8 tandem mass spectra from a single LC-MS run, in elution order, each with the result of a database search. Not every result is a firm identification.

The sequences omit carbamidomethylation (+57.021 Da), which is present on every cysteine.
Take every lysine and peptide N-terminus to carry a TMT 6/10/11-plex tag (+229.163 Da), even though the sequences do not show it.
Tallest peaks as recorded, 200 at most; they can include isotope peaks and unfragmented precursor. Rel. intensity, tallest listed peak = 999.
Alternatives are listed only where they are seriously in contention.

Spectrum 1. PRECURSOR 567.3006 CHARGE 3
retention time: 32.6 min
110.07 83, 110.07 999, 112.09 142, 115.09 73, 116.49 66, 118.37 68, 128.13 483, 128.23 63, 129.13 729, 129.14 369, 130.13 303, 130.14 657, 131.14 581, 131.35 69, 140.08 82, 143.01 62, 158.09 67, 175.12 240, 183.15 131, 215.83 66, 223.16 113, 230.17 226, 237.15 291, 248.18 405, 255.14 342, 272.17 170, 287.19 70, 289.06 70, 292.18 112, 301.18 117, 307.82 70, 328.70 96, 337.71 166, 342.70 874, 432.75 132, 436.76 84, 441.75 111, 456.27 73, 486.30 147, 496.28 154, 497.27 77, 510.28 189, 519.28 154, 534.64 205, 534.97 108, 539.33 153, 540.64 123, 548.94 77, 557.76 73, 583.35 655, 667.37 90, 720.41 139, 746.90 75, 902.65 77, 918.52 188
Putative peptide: SRQT[Phospho]PTHPLTPR
Estimated confidence: secure
Could also be: nothing close
Molecular formula: C67[13C]4H120N22[15N]O23P | Mass error: +1.8 ppm | Share of listed intensity explained: 73% | Cleavages seen: 8 of 11 | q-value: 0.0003 | Organism: Homo sapiens | Precursor neutral mass: 1698.880 Da | Order taken from the database: S1-R2, P5-T6, L9-T10
Annotation: {"110.07": "imm H", "112.09": "imm R-NH3", "128.13": "reporter ion", "129.13": "reporter ion", "129.14": "reporter ion", "130.13": "reporter ion", "130.14": "reporter ion", "131.14": "reporter ion", "158.09": "y1-NH3", "175.12": "y1", "230.17": "cleaved tag", "237.15": "b2^2", "255.14": "y2-NH3", "272.17": "y2", "292.18": "y5^2", "301.18": "b3^2", "342.70": "b4-H3PO4^2", "441.75": "b6-H3PO4^2", "456.27": "b2-NH3", "486.30": "y4", "510.28": "b7-H3PO4^2", "534.64": "p-H3PO4^3", "583.35": "y5", "720.41": "y6", "918.52": "y8"}

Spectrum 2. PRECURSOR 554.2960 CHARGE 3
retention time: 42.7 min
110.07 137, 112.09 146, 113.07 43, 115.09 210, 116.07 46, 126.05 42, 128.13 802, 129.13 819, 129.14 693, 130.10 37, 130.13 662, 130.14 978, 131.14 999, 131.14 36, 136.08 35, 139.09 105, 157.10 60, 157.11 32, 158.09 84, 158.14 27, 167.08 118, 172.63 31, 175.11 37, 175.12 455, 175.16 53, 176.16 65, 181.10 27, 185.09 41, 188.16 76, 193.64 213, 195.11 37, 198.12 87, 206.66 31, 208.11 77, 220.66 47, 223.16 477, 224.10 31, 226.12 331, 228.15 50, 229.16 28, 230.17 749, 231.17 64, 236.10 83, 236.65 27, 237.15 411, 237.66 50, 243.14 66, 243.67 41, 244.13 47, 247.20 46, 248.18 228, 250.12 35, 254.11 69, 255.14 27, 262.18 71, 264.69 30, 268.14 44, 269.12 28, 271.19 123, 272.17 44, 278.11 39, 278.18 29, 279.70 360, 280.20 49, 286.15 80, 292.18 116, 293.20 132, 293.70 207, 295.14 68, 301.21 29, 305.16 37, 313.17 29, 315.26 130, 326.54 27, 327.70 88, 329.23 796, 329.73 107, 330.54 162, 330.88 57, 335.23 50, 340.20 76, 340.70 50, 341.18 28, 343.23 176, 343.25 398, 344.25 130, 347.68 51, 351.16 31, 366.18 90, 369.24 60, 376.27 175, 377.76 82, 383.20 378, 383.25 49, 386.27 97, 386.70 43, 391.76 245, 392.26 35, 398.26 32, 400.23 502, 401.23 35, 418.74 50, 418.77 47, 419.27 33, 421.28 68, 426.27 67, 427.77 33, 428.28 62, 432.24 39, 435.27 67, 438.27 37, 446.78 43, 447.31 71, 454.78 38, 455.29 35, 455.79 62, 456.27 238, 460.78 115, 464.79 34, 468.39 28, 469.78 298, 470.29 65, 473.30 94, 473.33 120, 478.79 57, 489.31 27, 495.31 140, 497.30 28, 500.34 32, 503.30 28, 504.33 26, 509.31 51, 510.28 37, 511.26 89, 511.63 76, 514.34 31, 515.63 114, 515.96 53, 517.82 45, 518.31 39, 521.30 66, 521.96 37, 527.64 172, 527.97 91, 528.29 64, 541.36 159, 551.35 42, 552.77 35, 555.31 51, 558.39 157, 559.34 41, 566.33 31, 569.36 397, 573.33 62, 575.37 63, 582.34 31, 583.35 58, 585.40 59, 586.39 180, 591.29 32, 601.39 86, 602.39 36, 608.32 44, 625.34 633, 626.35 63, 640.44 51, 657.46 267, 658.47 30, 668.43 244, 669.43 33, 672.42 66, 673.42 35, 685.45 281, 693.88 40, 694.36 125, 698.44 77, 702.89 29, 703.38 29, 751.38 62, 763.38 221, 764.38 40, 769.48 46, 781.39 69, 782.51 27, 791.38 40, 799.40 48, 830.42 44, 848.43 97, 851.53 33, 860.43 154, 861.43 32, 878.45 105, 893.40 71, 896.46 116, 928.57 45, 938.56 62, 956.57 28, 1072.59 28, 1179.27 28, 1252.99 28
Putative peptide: RSIVPSS[Phospho]PQPQR
Estimated confidence: secure
Could also be: nothing close
Molecular formula: C65[13C]4H119N21[15N]O23P | Mass error: +0.1 ppm | Share of listed intensity explained: 54% | Cleavages seen: 10 of 11 | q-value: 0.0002 | Organism: Homo sapiens | Precursor neutral mass: 1659.866 Da | Order taken from the database: P10-Q11
Annotation: {"112.09": "imm R-NH3", "128.13": "reporter ion", "129.13": "reporter ion", "129.14": "reporter ion", "130.13": "reporter ion", "130.14": "reporter ion", "131.14": "reporter ion", "131.14": "reporter ion", "157.11": "y1-H2O", "158.09": "y1-NH3", "175.12": "y1", "193.64": "b1^2", "228.15": "b2-H2O^2", "230.17": "cleaved tag", "231.17": "cleaved tag+i", "237.15": "b2^2", "237.66": "b2^2+i", "286.15": "y2-NH3", "293.70": "b3^2", "313.17": "y5^2", "343.23": "b4^2", "347.68": "y6-H3PO4^2", "383.20": "y3-NH3", "386.27": "b1", "391.76": "b5^2", "392.26": "b5^2+i", "400.23": "y3", "401.23": "y3+i", "426.27": "b6-H2O^2", "435.27": "b6^2", "455.29": "b2-H2O", "456.27": "b2-NH3", "469.78": "b7-H3PO4^2", "470.29": "b7-H3PO4^2+i", "473.30": "b2", "510.28": "y4-H2O", "511.26": "y4-NH3", "518.31": "b8-H3PO4^2", "528.29": "y4", "558.39": "a3", "569.36": "b3-NH3", "582.34": "b9-H3PO4^2", "586.39": "b3", "608.32": "y5-NH3", "625.34": "y5", "626.35": "y5+i", "657.46": "a4", "658.47": "a4+i", "668.43": "b4-NH3", "669.43": "b4-NH3+i", "685.45": "b4", "694.36": "y6-H3PO4", "781.39": "y7-H3PO4", "782.51": "b5", "851.53": "b6-H2O", "878.45": "y8-H3PO4", "938.56": "b7-H3PO4"}

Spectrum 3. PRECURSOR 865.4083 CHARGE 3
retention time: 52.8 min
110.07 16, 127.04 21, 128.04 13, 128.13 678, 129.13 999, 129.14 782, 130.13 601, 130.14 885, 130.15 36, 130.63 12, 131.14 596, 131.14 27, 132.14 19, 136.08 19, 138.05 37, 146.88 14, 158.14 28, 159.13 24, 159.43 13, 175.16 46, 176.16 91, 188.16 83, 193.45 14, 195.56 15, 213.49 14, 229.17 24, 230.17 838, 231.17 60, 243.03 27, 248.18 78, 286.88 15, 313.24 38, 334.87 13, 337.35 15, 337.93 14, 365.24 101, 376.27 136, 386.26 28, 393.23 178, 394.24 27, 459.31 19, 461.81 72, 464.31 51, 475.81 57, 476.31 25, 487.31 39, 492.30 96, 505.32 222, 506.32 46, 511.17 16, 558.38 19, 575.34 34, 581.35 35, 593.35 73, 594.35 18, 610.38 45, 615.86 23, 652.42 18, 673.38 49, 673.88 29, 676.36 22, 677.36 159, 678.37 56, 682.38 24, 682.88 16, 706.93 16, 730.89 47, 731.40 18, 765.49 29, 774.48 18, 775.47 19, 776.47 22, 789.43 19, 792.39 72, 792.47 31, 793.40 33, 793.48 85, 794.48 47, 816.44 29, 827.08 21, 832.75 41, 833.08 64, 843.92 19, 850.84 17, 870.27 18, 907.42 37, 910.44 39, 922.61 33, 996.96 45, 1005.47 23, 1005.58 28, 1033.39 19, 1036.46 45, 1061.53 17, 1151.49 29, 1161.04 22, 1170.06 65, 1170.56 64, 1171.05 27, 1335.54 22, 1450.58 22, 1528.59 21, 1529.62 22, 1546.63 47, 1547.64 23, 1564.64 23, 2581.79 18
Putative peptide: YVTKPNS[Phospho]DDEDDGDEK
Estimated confidence: secure
Could also be: nothing close
Molecular formula: C98[13C]12H172N22[15N]3O44P | Mass error: -0.4 ppm | Share of listed intensity explained: 81% | Cleavages seen: 12 of 15 | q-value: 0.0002 | Organism: Homo sapiens | Precursor neutral mass: 2593.203 Da | Order taken from the database: P5-N6, S7-D8, G13-D14
Annotation: {"128.13": "reporter ion", "129.13": "reporter ion", "129.14": "reporter ion", "130.13": "reporter ion", "130.14": "reporter ion", "130.15": "reporter ion", "131.14": "reporter ion", "131.14": "reporter ion", "132.14": "reporter ion+i", "136.08": "imm Y", "230.17": "cleaved tag", "231.17": "cleaved tag+i", "365.24": "a1", "376.27": "y1", "393.23": "b1", "394.24": "b1+i", "459.31": "internal TK", "464.31": "a2", "475.81": "b4^2", "476.31": "b4^2+i", "487.31": "y2-H2O", "492.30": "b2", "505.32": "y2", "506.32": "y2+i", "558.38": "internal VTK", "575.34": "b3-H2O", "581.35": "b6^2", "593.35": "b3", "594.35": "b3+i", "615.86": "b7-H3PO4^2", "673.38": "b8-H3PO4^2", "673.88": "b8-H3PO4^2+i", "677.36": "y4", "678.37": "y4+i", "730.89": "b9-H3PO4^2", "731.40": "b9-H3PO4^2+i", "792.39": "y5", "793.40": "y5+i", "832.75": "p-H3PO4^3", "833.08": "p-H3PO4^3+i", "907.42": "y6", "910.44": "b12-H3PO4^2", "1036.46": "y7", "1151.49": "y8", "1335.54": "y10-H3PO4", "1546.63": "y12-H3PO4", "1547.64": "y12-H3PO4+i"}

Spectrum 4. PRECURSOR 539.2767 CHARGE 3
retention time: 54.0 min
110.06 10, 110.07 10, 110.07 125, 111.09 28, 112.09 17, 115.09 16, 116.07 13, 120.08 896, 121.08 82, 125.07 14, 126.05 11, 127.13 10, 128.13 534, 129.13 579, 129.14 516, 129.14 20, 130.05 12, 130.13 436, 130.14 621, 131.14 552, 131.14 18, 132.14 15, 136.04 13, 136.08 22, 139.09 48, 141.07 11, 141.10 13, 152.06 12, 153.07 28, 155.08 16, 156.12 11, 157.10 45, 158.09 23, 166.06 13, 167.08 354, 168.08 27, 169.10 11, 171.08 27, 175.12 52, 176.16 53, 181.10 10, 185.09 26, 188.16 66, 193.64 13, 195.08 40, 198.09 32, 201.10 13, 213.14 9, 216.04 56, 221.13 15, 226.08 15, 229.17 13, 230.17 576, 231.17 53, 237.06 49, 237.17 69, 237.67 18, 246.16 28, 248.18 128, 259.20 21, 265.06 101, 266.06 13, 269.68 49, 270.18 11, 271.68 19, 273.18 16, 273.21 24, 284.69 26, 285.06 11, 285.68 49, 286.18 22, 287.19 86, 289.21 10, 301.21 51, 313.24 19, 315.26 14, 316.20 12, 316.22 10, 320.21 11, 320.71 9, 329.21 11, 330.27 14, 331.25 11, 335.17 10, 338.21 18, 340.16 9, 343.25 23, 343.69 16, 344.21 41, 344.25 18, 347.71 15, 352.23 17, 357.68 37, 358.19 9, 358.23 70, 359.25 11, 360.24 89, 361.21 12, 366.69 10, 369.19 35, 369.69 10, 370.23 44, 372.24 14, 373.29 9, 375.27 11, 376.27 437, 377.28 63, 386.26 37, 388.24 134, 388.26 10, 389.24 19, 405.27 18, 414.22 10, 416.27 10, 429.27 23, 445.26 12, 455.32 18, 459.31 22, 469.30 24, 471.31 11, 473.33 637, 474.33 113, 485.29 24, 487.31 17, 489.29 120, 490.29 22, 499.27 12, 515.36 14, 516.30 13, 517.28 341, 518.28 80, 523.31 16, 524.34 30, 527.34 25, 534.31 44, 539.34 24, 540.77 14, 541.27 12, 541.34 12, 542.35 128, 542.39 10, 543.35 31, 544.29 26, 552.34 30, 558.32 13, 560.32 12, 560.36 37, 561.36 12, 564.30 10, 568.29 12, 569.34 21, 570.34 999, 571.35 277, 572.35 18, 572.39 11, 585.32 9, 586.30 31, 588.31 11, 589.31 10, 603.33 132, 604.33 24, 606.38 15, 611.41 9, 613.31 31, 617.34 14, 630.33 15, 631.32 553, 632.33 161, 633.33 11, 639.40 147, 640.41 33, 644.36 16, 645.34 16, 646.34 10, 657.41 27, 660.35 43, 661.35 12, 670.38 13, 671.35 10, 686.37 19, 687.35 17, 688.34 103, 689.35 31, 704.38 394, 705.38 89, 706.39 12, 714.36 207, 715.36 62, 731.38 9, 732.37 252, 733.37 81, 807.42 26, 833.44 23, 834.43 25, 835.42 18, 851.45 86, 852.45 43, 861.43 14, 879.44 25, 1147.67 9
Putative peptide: GTENTFPS[Phospho]PK
Estimated confidence: secure
Could also be: nothing close
Molecular formula: C63[13C]8H113N14[15N]2O24P | Mass error: +1.4 ppm | Share of listed intensity explained: 68% | Cleavages seen: 8 of 9 | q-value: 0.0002 | Organism: Homo sapiens | Precursor neutral mass: 1614.808 Da | Order taken from the database: P7-S8
Annotation: {"120.08": "imm F", "121.08": "imm F+i", "127.13": "reporter ion", "128.13": "reporter ion", "129.13": "reporter ion", "129.14": "reporter ion", "129.14": "reporter ion", "130.13": "reporter ion", "130.14": "reporter ion", "131.14": "reporter ion", "131.14": "reporter ion", "132.14": "reporter ion+i", "230.17": "cleaved tag", "231.17": "cleaved tag+i", "237.06": "internal PS[Phospho]-CO", "237.17": "y2^2", "237.67": "y2^2+i", "259.20": "a1", "265.06": "internal PS[Phospho]", "266.06": "internal PS[Phospho]+i", "271.68": "y3-H3PO4^2", "287.19": "b1", "320.21": "y4-H3PO4^2", "320.71": "y4-H3PO4^2+i", "359.25": "y1-NH3", "360.24": "a2", "369.19": "y4^2", "369.69": "y4^2+i", "370.23": "b2-H2O", "376.27": "y1", "377.28": "y1+i", "388.24": "b2", "389.24": "b2+i", "455.32": "y2-H2O", "473.33": "y2", "474.33": "y2+i", "489.29": "a3", "490.29": "a3+i", "499.27": "b3-H2O", "517.28": "b3", "518.28": "b3+i", "542.35": "y3-H3PO4", "543.35": "y3-H3PO4+i", "603.33": "a4", "604.33": "a4+i", "613.31": "b4-H2O", "631.32": "b4", "632.33": "b4+i", "633.33": "b4+2i", "639.40": "y4-H3PO4", "640.41": "y4-H3PO4+i", "704.38": "a5", "705.38": "a5+i", "706.39": "a5+2i", "714.36": "b5-H2O", "715.36": "b5-H2O+i", "732.37": "b5", "733.37": "b5+i", "851.45": "a6", "852.45": "a6+i", "861.43": "b6-H2O", "879.44": "b6"}

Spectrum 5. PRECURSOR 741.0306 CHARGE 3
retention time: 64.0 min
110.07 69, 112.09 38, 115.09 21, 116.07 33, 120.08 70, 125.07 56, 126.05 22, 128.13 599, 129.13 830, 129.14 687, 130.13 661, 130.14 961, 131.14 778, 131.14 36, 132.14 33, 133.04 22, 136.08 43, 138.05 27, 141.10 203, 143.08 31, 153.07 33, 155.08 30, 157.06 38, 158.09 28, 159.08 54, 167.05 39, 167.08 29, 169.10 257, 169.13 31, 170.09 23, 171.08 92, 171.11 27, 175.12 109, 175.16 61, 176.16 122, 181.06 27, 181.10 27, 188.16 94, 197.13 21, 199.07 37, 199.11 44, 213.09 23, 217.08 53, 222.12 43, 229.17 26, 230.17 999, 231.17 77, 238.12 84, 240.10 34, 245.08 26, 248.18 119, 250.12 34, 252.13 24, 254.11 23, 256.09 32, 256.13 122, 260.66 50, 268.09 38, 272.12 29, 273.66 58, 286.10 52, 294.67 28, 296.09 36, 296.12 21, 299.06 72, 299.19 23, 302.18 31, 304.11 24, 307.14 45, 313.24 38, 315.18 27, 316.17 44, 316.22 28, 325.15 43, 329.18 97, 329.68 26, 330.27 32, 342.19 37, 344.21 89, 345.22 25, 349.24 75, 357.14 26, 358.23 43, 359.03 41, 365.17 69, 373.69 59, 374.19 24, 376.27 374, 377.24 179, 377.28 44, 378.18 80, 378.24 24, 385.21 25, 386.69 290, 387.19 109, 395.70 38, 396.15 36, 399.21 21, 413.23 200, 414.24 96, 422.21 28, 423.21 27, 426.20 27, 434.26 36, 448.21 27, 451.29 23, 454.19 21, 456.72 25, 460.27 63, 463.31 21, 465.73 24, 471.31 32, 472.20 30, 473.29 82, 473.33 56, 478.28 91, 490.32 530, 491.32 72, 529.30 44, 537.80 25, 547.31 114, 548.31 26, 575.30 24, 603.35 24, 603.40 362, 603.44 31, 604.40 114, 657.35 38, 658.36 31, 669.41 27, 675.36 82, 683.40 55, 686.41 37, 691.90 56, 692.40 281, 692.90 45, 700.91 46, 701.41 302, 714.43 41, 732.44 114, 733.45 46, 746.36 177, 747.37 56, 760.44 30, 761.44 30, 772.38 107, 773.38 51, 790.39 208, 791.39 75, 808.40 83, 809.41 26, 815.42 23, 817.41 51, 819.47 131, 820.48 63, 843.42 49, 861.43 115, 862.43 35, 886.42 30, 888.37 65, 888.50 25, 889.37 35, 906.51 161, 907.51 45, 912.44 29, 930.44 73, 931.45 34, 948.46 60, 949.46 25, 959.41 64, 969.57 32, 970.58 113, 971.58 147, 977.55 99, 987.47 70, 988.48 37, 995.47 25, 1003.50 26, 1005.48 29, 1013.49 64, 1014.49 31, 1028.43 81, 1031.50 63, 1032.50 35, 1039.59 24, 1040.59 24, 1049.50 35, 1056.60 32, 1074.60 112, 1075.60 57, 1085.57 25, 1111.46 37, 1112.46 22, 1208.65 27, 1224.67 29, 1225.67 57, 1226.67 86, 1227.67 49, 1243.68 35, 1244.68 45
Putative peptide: FTS[Phospho]QDASTPASSELNK
Estimated confidence: probable
Could also be: nothing close
Molecular formula: C86[13C]8H152N21[15N]2O36P | Mass error: -0.8 ppm | Share of listed intensity explained: 57% | Cleavages seen: 12 of 15 | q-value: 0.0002 | Organism: Homo sapiens | Precursor neutral mass: 2220.070 Da | Order taken from the database: S3-D5, S7-T8
Annotation: {"120.08": "imm F", "128.13": "reporter ion", "129.13": "reporter ion", "129.14": "reporter ion", "130.13": "reporter ion", "130.14": "reporter ion", "131.14": "reporter ion", "131.14": "reporter ion", "132.14": "reporter ion+i", "230.17": "cleaved tag", "231.17": "cleaved tag+i", "238.12": "internal PAS-H2O", "256.13": "internal PAS", "286.10": "internal SSE-H2O", "304.11": "internal SSE", "349.24": "a1", "376.27": "y1", "377.24": "b1", "377.28": "y1+i", "378.24": "b1+i", "460.27": "b2-H2O", "472.20": "internal PASSE", "473.29": "y2-NH3", "478.28": "b2", "490.32": "y2", "491.32": "y2+i", "537.80": "y8^2", "547.31": "b3-H3PO4", "548.31": "b3-H3PO4+i", "603.40": "y3", "604.40": "y3+i", "675.36": "b4-H3PO4", "714.43": "y4-H2O", "732.44": "y4", "733.45": "y4+i", "790.39": "b5-H3PO4", "791.39": "b5-H3PO4+i", "819.47": "y5", "820.48": "y5+i", "861.43": "b6-H3PO4", "862.43": "b6-H3PO4+i", "888.37": "b5", "888.50": "y6-H2O", "889.37": "b5+i", "906.51": "y6", "907.51": "y6+i", "948.46": "b7-H3PO4", "949.46": "b7-H3PO4+i", "959.41": "b6", "977.55": "y7", "1028.43": "b7-H2O", "1049.50": "b8-H3PO4", "1056.60": "y8-H2O", "1074.60": "y8", "1075.60": "y8+i"}

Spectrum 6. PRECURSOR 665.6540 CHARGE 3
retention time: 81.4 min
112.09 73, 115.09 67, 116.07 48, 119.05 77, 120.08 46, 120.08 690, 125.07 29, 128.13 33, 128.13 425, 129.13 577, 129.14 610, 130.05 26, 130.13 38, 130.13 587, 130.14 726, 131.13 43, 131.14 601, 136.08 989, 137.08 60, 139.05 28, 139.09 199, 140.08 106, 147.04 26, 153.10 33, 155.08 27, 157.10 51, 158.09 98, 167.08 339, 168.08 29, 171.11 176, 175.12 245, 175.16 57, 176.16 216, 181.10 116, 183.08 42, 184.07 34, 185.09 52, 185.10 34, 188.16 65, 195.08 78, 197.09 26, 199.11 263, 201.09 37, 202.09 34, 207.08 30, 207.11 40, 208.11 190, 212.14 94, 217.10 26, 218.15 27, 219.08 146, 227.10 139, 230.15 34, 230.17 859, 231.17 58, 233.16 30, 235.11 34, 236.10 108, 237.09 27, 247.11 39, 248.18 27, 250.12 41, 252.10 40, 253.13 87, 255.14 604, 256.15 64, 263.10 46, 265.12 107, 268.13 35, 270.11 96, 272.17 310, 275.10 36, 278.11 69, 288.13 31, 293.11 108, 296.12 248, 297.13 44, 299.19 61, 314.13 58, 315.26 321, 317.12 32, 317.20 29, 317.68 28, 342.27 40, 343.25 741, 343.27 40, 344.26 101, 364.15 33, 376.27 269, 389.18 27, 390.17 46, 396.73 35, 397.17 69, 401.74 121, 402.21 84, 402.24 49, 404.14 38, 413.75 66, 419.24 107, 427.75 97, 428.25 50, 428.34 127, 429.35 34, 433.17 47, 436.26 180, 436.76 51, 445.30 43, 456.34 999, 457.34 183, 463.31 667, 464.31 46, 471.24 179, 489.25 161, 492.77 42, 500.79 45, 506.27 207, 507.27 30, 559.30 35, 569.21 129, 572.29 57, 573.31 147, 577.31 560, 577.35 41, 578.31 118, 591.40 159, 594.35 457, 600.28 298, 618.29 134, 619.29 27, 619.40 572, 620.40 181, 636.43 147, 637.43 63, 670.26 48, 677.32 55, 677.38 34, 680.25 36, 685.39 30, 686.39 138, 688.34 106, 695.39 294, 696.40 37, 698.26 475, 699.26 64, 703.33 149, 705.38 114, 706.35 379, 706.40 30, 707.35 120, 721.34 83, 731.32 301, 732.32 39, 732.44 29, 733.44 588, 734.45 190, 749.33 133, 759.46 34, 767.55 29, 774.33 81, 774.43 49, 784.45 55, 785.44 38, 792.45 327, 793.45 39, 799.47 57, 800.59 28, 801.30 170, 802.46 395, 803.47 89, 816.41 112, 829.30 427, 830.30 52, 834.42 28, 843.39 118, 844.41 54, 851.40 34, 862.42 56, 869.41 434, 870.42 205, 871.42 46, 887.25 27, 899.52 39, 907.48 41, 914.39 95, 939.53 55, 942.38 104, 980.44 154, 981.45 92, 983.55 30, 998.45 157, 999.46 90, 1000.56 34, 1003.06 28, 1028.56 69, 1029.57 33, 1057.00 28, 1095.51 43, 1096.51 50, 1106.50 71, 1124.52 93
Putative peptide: LLYNS[Phospho]PEYEASFPR
Estimated confidence: secure
Could also be: nothing close
Molecular formula: C86[13C]4H133N19[15N]O29P | Mass error: +0.6 ppm | Share of listed intensity explained: 59% | Cleavages seen: 13 of 13 | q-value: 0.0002 | Organism: Homo sapiens | Precursor neutral mass: 1993.940 Da | Order taken from the database: none
Annotation: {"112.09": "imm R-NH3", "120.08": "imm F", "128.13": "reporter ion", "128.13": "reporter ion", "129.13": "reporter ion", "129.14": "reporter ion", "130.13": "reporter ion", "130.13": "reporter ion", "130.14": "reporter ion", "131.13": "reporter ion", "131.14": "reporter ion", "136.08": "imm Y", "137.08": "imm Y+i", "158.09": "y1-NH3", "175.12": "y1", "183.08": "internal EA-H2O", "199.11": "internal PE-CO", "201.09": "internal EA", "207.11": "internal SF-CO", "217.10": "internal SF-H2O", "227.10": "internal PE", "230.17": "cleaved tag", "231.17": "cleaved tag+i", "235.11": "internal SF", "250.12": "internal YN-CO", "255.14": "y2-NH3", "256.15": "y2-NH3+i", "265.12": "internal EY-CO", "272.17": "y2", "275.10": "internal EY-H2O", "278.11": "internal YN", "293.11": "internal EY", "315.26": "a1", "343.25": "b1", "344.26": "b1+i", "364.15": "internal YEA", "390.17": "internal PEY", "402.21": "y3-NH3", "419.24": "y3", "428.34": "a2", "429.35": "a2+i", "456.34": "b2", "457.34": "b2+i", "489.25": "y4-NH3", "506.27": "y4", "507.27": "y4+i", "559.30": "y5-H2O", "577.31": "y5", "578.31": "y5+i", "591.40": "a3", "619.40": "b3", "620.40": "b3+i", "688.34": "y6-H2O", "706.35": "y6", "707.35": "y6+i", "733.44": "b4", "734.45": "b4+i", "802.46": "b5-H3PO4", "803.47": "b5-H3PO4+i", "851.40": "y7-H2O", "869.41": "y7", "870.42": "y7+i", "871.42": "y7+2i", "899.52": "b6-H3PO4", "980.44": "y8-H2O", "981.45": "y8-H2O+i", "998.45": "y8", "999.46": "y8+i", "1028.56": "b7-H3PO4", "1029.57": "b7-H3PO4+i", "1095.51": "y9", "1096.51": "y9+i"}

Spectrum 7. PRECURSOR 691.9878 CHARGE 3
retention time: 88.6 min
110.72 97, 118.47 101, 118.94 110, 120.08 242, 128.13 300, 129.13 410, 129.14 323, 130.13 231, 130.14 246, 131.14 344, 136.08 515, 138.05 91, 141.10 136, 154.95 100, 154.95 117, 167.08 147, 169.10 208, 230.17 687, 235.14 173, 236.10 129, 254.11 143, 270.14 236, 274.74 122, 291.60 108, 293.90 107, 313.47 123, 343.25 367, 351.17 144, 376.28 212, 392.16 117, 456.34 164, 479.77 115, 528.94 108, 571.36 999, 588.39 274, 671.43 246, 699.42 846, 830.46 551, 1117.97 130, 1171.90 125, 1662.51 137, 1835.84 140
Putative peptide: ILDQMPAT[Phospho]PSSPMYVD
Estimated confidence: uncertain
Could also be: ILDQMPATPSS[Phospho]PMYVD (outside chance); ILDQMPATPSSPMY[Phospho]VD (outside chance); ILDQMPATPS[Phospho]SPMYVD (outside chance)
Positional isomers that this scan does not fully resolve.
Organism: Homo sapiens | Precursor neutral mass: 2072.942 Da
Annotation (top candidate): {"128.13": "reporter ion", "129.13": "reporter ion", "129.14": "reporter ion", "130.13": "reporter ion", "130.14": "reporter ion", "131.14": "reporter ion", "136.08": "imm Y", "141.10": "internal PA-CO", "169.10": "internal PA", "230.17": "cleaved tag", "343.25": "b1", "392.16": "internal PMY", "456.34": "b2", "571.36": "b3", "671.43": "a4", "699.42": "b4", "830.46": "b5"}

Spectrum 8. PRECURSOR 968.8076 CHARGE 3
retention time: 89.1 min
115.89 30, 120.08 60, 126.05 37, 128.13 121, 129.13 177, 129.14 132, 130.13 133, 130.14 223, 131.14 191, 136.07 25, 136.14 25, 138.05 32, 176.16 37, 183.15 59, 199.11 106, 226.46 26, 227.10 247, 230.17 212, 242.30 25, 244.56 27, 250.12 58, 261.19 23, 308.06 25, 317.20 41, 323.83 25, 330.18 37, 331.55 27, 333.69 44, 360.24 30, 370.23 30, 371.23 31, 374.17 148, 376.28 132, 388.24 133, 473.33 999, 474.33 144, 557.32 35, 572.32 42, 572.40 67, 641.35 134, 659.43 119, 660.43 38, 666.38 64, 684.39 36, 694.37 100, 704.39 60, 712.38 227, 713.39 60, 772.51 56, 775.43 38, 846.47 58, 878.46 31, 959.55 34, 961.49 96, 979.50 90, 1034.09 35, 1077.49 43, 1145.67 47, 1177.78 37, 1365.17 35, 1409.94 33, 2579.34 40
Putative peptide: SAPSS[Phospho]APST[Phospho]PLSTDAPEFLSVPK
Estimated confidence: uncertain
Could also be: SAPSSAPS[Phospho]T[Phospho]PLSTDAPEFLSVPK (outside chance); SAPSS[Phospho]APS[Phospho]TPLSTDAPEFLSVPK (outside chance)
Positional isomers that this scan does not fully resolve.
Precursor neutral mass: 2903.401 Da
Annotation (top candidate): {"120.08": "imm F", "128.13": "reporter ion", "129.13": "reporter ion", "129.14": "reporter ion", "130.13": "reporter ion", "130.14": "reporter ion", "131.14": "reporter ion", "199.11": "internal PE-CO", "227.10": "internal PE", "230.17": "cleaved tag", "317.20": "b1", "360.24": "a2", "370.23": "b2-H2O", "374.17": "internal PEF", "376.28": "y1", "388.24": "b2", "473.33": "y2", "474.33": "y2+i", "572.32": "b4", "572.40": "y3", "641.35": "b5-H3PO4", "659.43": "y4", "660.43": "y4+i", "666.38": "y10^2", "712.38": "b6-H3PO4", "713.39": "b6-H3PO4+i", "772.51": "y5", "1077.49": "b9-H3PO4", "1145.67": "y8"}

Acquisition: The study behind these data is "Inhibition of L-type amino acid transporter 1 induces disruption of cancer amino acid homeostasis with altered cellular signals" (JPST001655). The biological source of the sample is Homo sapiens. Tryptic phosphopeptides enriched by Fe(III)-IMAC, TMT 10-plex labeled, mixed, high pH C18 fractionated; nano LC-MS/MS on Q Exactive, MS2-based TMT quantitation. Enzyme: trypsin. Measurements were performed with Q Exactive as the instrument.